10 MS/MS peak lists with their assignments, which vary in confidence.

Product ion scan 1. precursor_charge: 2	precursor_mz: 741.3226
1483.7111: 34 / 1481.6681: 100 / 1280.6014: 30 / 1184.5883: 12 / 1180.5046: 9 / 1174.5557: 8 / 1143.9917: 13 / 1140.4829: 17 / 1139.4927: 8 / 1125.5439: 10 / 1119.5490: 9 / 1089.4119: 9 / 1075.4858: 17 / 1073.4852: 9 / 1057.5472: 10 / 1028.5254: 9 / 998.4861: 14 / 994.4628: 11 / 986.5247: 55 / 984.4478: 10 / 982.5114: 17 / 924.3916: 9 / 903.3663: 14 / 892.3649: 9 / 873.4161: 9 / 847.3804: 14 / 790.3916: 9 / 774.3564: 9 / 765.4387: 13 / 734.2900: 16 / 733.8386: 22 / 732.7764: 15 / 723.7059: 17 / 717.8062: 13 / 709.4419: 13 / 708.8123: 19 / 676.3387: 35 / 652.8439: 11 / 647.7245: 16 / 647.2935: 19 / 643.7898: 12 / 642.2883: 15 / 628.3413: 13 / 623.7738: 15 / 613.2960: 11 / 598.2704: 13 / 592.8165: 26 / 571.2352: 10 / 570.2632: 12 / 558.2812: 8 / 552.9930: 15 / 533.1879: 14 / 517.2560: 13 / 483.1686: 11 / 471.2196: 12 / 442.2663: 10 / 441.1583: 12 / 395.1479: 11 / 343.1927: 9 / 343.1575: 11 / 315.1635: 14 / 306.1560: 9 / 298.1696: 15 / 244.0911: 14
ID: NEVDM(ox)SNIQEMR (uncertain)
Annotation: 244.0911 = b2, 306.1560 = y2, 315.1635 = a3, 343.1575 = b3, 441.1583 = b4-NH3, 676.3387 = y5, 790.3916 = y6, 1139.4927 = y9

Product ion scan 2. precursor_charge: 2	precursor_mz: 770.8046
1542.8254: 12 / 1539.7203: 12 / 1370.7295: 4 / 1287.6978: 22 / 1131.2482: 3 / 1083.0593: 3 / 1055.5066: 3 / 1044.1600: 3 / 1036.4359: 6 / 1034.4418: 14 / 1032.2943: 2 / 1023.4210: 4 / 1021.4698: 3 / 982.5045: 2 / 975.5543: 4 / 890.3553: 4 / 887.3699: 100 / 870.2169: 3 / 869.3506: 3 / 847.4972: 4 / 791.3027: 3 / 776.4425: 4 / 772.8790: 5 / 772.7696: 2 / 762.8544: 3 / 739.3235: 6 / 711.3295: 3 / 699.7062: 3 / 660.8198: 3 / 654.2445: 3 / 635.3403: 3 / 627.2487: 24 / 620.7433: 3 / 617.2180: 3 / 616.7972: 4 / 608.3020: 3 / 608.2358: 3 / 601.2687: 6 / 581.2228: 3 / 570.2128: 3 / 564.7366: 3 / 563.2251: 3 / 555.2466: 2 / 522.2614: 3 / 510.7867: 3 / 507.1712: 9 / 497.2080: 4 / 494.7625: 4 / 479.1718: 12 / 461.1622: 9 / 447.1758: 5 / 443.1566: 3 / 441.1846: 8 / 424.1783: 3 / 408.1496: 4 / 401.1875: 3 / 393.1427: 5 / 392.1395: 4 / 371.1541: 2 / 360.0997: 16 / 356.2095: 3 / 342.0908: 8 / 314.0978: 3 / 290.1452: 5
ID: EDDFFPYADGPHM (favoured)
Annotation: 342.0908 = b3-H2O, 360.0997 = b3, 441.1846 = y4, 507.1712 = b4, 627.2487 = y6, 654.2445 = b5, 869.3506 = y8-H2O, 887.3699 = y8, 1034.4418 = y9

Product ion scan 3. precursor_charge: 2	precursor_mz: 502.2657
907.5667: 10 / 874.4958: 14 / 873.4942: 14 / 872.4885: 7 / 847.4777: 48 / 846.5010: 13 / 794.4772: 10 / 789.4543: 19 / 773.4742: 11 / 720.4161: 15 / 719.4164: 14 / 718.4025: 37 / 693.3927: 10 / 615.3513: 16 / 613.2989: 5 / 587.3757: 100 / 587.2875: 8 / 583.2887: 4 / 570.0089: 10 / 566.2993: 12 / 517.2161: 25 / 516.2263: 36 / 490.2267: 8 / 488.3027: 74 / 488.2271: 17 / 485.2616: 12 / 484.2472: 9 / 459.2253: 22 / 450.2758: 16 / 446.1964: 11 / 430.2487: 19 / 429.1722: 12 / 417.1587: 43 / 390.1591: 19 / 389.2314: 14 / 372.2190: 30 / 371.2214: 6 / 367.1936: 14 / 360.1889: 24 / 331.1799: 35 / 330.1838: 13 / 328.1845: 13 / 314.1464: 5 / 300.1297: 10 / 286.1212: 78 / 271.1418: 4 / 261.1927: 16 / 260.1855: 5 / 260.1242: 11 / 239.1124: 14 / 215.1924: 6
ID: (+26)-MGAMVVELK (probable)
PTMs: an acetaldehyde adduct on the N-terminus
Precursor mass error: -7.3 ppm
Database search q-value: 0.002
Stretches of unproven order: M1-G2, E7-K9
Annotation: 286.1212 = b3, 328.1845 = int(VVE), 330.1838 = int(MVV), 371.2214 = y3-H2O, 372.2190 = y3-NH3, 389.2314 = y3, 417.1587 = b4, 459.2253 = int(MVVE), 488.3027 = y4, 516.2263 = b5, 587.3757 = y5, 718.4025 = y6, 789.4543 = y7

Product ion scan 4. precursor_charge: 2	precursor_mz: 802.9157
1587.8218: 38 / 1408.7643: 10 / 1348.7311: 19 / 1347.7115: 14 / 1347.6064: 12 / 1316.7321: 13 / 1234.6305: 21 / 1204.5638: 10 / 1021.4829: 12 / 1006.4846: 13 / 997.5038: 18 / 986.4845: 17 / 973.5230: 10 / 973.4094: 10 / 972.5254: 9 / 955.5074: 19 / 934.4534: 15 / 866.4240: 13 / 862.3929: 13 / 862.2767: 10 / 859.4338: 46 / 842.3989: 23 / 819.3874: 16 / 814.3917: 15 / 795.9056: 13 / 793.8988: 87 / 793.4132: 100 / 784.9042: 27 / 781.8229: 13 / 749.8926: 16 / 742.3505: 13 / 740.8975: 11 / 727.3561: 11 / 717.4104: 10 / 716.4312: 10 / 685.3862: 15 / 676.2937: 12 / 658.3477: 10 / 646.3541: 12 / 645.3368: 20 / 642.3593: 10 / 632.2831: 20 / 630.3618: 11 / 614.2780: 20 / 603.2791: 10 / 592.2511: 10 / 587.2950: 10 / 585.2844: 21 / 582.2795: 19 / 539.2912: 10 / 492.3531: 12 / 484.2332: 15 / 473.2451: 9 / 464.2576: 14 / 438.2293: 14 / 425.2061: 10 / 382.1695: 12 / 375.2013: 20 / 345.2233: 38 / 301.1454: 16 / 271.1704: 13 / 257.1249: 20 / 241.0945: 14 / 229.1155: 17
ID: QQIDFLDVYHGLR via the M+1 peak (secure)
PTMs: none
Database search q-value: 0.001
Stretches of unproven order: D4-F5, D7-V8, Y9-H10, G11-R13
Annotation: 257.1249 = b2, 345.2233 = y3, 645.3368 = y5, 793.4132 = p-H2O 2+, 793.8988 = p-NH3 2+, 842.3989 = b7-H2O, 859.4338 = y7, 955.5074 = y8-NH3, 972.5254 = y8, 973.5230 = y8 isotope, 1234.6305 = y10, 1347.7115 = y11

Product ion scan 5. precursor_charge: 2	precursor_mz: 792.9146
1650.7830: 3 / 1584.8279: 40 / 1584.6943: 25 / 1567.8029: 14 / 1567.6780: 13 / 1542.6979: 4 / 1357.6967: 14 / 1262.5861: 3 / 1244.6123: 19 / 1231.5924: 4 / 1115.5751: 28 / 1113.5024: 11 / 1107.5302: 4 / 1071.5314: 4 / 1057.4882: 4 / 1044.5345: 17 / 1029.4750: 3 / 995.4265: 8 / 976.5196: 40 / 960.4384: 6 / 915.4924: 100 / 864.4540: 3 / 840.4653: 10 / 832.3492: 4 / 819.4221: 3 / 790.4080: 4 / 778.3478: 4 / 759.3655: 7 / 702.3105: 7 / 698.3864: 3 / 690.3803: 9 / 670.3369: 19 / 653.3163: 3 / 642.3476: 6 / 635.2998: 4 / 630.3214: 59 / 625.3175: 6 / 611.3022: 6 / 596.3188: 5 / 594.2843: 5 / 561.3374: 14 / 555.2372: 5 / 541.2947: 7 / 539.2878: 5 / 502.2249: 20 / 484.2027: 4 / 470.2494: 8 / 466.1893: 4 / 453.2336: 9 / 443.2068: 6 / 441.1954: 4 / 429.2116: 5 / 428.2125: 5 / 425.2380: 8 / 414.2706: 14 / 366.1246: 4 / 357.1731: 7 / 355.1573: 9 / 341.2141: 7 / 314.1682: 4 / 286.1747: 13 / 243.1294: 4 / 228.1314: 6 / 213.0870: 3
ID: INLEAEPQEFKPIG (secure)
PTMs: none
Precursor mass error: -3.1 ppm
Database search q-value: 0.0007
Cleavage: one end was not made by the enzyme
Stretches of unproven order: I1-N2, P7-Q8, P12-G14
Annotation: 228.1314 = b2, 286.1747 = y3, 314.1682 = int(LEA), 341.2141 = b3, 355.1573 = int(EPQ), 357.1731 = int(NLE), 414.2706 = y4, 428.2125 = int(NLEA), 453.2336 = b4-NH3, 484.2027 = int(EPQE), 502.2249 = int(PQEF), 541.2947 = b5, 561.3374 = y5, 630.3214 = int(PQEFK), 642.3476 = a6, 653.3163 = b6-NH3, 670.3369 = b6, 690.3803 = y6, 915.4924 = y8, 1044.5345 = y9, 1115.5751 = y10, 1244.6123 = y11, 1357.6967 = y12, 1584.8279 = p

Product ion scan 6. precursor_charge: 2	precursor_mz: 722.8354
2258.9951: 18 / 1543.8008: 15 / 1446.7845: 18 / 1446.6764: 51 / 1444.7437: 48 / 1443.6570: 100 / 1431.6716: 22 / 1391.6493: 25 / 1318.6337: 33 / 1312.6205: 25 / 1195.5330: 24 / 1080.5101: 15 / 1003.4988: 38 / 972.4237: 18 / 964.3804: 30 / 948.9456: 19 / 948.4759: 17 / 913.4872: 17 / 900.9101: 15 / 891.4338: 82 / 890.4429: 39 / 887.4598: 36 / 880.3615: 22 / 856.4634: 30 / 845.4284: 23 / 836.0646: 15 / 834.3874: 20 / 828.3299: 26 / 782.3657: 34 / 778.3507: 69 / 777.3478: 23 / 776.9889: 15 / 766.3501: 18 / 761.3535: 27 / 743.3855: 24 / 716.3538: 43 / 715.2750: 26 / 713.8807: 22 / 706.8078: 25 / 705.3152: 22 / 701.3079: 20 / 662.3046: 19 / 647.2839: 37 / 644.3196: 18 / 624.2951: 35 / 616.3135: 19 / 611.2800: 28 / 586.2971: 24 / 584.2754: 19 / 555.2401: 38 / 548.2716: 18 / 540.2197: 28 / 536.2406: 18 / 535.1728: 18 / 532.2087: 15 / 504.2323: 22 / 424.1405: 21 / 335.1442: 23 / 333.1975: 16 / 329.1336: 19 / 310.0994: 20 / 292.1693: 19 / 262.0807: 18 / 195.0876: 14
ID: unassigned

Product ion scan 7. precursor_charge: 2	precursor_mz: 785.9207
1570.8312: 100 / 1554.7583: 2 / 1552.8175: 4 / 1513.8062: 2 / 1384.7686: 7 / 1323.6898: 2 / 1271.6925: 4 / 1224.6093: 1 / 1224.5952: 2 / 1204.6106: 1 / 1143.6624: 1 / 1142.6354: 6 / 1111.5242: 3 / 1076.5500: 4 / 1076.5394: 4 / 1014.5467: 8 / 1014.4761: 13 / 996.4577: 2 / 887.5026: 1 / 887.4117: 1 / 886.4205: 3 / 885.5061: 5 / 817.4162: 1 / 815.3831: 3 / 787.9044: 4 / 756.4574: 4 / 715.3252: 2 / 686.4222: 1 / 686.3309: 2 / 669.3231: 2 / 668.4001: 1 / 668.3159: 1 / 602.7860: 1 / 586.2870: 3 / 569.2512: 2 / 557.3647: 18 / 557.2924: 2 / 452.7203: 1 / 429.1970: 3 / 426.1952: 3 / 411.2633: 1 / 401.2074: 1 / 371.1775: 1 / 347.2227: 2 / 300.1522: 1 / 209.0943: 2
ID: GELEKEEAQPIVTK (secure)
PTMs: none
Precursor mass error: +1.2 ppm
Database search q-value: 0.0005
Cleavage: one end was not made by the enzyme
Stretches of unproven order: T13-K14
Annotation: 300.1522 = b3, 347.2227 = y3, 426.1952 = int(EAQP), 429.1970 = b4, 557.2924 = b5, 557.3647 = y5, 668.3159 = b6-H2O, 668.4001 = y6-NH3, 686.3309 = b6, 756.4574 = y7, 815.3831 = b7, 885.5061 = y8, 886.4205 = b8, 996.4577 = b9-H2O, 1014.4761 = b9, 1014.5467 = y9, 1111.5242 = b10, 1142.6354 = y10, 1224.6093 = b11, 1271.6925 = y11, 1323.6898 = b12, 1384.7686 = y12, 1513.8062 = y13, 1570.8312 = p

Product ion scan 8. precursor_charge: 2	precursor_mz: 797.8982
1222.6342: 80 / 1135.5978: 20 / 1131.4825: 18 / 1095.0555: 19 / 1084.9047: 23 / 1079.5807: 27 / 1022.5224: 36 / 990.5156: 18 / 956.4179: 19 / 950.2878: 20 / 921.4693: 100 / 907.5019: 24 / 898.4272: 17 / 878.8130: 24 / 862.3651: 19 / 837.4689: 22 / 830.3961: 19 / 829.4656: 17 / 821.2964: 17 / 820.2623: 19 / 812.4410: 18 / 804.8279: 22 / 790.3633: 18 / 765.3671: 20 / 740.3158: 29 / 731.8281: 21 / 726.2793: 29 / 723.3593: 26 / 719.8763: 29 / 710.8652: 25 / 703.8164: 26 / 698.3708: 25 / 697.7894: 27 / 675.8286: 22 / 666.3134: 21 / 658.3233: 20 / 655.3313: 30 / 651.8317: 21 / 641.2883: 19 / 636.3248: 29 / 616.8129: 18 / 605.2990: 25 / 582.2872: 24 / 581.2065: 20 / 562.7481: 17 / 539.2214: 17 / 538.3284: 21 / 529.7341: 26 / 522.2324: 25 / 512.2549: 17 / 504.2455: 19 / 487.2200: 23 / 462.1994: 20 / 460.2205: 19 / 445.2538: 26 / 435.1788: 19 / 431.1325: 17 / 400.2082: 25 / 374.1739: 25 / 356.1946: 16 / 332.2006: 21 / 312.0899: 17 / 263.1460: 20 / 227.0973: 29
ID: WWSLTPTSSMATVK (probable)
PTMs: none
Precursor mass error: -2.7 ppm
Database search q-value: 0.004
Cleavage: one end was not made by the enzyme
Stretches of unproven order: P6-T7, S8-K14
Annotation: 723.3593 = y7, 921.4693 = y9, 1022.5224 = y10, 1135.5978 = y11, 1222.6342 = y12

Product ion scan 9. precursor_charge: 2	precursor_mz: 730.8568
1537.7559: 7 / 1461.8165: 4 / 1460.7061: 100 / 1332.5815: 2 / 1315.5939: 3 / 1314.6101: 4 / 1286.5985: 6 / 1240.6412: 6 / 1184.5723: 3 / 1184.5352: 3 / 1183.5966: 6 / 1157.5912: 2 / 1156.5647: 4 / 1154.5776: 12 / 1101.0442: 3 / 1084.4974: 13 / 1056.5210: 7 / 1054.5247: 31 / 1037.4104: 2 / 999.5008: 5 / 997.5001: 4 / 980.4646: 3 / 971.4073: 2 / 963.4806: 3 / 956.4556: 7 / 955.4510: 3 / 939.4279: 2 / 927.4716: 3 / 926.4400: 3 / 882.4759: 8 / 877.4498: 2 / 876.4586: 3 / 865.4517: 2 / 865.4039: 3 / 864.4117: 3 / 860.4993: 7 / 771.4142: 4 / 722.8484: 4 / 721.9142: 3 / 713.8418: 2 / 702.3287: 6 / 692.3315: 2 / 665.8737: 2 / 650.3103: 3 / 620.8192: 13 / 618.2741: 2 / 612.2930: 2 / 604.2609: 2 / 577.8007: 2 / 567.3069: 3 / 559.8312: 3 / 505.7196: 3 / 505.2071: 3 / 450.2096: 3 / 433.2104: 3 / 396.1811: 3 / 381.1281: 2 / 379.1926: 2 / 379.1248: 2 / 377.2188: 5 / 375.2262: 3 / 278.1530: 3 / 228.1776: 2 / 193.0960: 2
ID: GYSVGDLLQEVMK with a sodium ion in place of a proton (+21.982 Da); the site is not settled (probable)
Annotation: 193.0960 = a2, 278.1530 = y2, 377.2188 = y3, 612.2930 = y11-NH3 2+, 620.8192 = y11 2+, 692.3315 = b7, 865.4517 = y7-NH3, 882.4759 = y7, 980.4646 = y8-NH3, 997.5001 = y8, 1054.5247 = y9, 1084.4974 = b10, 1240.6412 = y11, 1314.6101 = b12, 1460.7061 = p

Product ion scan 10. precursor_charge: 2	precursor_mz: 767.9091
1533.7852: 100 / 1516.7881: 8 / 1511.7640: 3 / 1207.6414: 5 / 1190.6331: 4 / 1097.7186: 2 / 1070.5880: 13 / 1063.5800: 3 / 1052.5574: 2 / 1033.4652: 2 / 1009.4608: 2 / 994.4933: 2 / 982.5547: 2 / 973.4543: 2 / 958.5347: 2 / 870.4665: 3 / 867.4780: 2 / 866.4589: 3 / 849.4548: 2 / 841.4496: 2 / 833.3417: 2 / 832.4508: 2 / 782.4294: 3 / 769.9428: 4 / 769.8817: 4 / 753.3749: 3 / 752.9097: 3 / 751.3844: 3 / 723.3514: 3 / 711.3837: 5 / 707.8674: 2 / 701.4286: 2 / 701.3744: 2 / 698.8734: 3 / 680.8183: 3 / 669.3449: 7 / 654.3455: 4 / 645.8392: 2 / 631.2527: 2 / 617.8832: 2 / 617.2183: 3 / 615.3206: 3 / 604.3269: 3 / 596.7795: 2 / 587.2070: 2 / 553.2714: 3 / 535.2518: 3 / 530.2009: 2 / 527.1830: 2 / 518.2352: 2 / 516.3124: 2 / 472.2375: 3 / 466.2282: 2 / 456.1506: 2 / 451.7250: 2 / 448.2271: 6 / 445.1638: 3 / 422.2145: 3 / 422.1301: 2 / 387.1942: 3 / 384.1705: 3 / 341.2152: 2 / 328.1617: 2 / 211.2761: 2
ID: NLTHSLSLPWRPN (probable)
PTMs: none
Precursor mass error: -1.0 ppm
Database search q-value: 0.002
Cleavage: one end was not made by the enzyme
Stretches of unproven order: N1-L2, T3-S5, L6-S7, P9-N13
Annotation: 448.2271 = b4-H2O, 553.2714 = b5, 654.3455 = y11 2+, 669.3449 = y5, 782.4294 = y6, 1052.5574 = y9-NH3

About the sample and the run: The sample originates from Mus musculus. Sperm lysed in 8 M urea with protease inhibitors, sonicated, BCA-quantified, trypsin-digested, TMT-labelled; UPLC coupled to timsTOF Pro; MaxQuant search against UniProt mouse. The proteins had been digested by trypsin. Instrument for these spectra: timsTOF Pro. These are deconvoluted peaks, so an ion of higher charge, the precursor included, can appear at its 1+ m/z.